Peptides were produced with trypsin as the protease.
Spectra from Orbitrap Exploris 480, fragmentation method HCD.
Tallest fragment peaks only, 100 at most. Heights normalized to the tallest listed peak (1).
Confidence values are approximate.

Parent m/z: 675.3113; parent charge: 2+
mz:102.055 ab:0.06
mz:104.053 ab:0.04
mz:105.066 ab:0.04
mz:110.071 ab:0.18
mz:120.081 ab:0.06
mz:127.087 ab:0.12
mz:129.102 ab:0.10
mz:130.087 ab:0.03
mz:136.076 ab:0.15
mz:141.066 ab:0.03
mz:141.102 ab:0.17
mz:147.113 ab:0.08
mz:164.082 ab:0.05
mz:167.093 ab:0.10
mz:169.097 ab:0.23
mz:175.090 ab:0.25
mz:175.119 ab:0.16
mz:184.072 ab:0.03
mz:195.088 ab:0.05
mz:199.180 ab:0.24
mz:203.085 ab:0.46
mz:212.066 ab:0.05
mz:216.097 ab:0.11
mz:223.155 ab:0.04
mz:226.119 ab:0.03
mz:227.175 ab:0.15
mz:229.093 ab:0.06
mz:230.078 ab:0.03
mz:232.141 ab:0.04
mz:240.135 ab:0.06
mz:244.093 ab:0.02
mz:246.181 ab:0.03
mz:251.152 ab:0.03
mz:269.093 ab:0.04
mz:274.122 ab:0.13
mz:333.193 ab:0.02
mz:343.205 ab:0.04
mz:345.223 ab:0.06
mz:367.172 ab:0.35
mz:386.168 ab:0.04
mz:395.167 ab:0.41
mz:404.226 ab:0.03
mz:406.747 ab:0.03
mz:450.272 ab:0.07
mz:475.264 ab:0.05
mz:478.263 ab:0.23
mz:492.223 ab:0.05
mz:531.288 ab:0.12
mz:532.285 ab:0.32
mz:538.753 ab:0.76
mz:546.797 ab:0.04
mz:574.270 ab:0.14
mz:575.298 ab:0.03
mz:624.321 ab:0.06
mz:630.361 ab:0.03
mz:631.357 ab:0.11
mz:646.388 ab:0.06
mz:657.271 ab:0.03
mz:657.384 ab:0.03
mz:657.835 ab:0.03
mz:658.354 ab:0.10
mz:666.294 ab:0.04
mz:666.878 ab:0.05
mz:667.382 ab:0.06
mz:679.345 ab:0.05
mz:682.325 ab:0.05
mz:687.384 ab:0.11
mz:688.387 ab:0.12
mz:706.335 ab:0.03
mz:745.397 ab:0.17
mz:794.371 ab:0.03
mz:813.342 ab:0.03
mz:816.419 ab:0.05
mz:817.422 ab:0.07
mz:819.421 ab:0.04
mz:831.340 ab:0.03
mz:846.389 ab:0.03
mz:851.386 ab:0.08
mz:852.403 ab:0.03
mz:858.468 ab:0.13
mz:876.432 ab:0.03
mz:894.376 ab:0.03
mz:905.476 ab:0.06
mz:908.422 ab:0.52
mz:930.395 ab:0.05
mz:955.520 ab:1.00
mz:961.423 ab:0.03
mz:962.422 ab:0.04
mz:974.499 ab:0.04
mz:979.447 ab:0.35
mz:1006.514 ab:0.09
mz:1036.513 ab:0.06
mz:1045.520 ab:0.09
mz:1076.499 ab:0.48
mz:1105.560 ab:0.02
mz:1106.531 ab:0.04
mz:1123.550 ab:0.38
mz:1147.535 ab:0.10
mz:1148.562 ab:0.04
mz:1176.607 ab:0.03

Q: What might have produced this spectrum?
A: AMAPAGGDNDGFVK
Reliability: 99%

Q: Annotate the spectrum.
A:
| m/z | ion |
|---|---|
| 104.05 | immonium M |
| 120.08 | immonium F |
| 129.10 | y1-H2O |
| 130.09 | y1-NH3 |
| 147.11 | y1 |
| 175.09 | a2 |
| 203.09 | b2 |
| 226.12 | int PAG |
| 230.08 | int GGD |
| 240.14 | int APA |
| 246.18 | y2 |
| 274.12 | b3 |
| 450.27 | y4 |
| 538.75 | y11(2+) |
| 574.27 | y12(2+) |
| 679.35 | y6 |
| 794.37 | y7 |
| 851.39 | y8 |
| 962.42 | y10-NH3 |
| 979.45 | y10 |
| 1076.50 | y11 |
| 1147.54 | y12 |
Probable second peptide in the scan: ILSQYNVGAQTR, 2+, precursor 675.36. Ions: y1 175.12, b2 227.18, y3 404.23, y4 475.26, y5 532.29, y7 745.40, y9 1036.51, y10 1123.55